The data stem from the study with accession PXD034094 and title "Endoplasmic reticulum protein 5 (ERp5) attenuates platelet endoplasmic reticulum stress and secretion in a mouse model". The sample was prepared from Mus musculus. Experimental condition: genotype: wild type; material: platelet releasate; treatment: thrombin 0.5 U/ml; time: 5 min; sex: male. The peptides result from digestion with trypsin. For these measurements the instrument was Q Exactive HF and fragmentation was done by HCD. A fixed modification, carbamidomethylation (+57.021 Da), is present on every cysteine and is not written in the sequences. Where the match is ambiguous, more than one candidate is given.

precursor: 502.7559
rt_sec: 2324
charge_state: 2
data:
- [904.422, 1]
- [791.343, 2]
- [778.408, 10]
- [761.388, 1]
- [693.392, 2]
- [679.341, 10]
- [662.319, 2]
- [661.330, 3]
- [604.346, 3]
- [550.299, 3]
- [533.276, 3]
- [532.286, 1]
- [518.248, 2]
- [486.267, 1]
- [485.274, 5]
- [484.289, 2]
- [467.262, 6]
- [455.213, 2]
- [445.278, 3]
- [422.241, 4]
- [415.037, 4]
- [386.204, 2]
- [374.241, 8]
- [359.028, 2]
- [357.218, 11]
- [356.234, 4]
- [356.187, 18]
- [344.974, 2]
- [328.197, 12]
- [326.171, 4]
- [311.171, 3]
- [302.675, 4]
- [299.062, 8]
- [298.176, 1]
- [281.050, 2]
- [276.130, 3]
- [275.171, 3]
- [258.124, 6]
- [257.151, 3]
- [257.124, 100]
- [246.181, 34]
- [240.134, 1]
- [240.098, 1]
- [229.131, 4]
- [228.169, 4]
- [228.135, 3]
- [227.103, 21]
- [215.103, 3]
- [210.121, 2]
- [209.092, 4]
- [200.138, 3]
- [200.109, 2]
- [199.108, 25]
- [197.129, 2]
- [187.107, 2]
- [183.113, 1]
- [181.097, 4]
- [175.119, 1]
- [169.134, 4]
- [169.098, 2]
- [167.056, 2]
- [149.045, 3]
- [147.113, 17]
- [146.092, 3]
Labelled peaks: 147.11 [y_1 +K], 275.17 [y_2 +Q], 422.24 [y_3 +F], 550.30 [y_4 +Q], 679.34 [y_5 +E], 778.41 [y_6 +V], 227.10 [b_2 +[+26.0157]-EA], 326.17 [b_3 +V], 455.21 [b_4 +E], 532.29 [y_4-H2O], 533.28 [y_4-NH3], 661.33 [y_5-H2O], 662.32 [y_5-NH3], 761.39 [y_6-NH3], 209.09 [b_2-H2O], 199.11 [a_2], 298.18 [a_3], 200.11 [a_2 iso1]
ID: [+26.0157]-EAVEQFQK
Chance of being right: 85%
PTMs: an acetaldehyde adduct on the N-terminus | Precursor mass error: -0.2 ppm | Share of listed intensity explained: 28% | From protein: Apolipoprotein A-IV (Apoa4, P06728) | Protein positions: 44-51 | Protein's organism: Mus musculus | Neutral mass: 1003.497 Da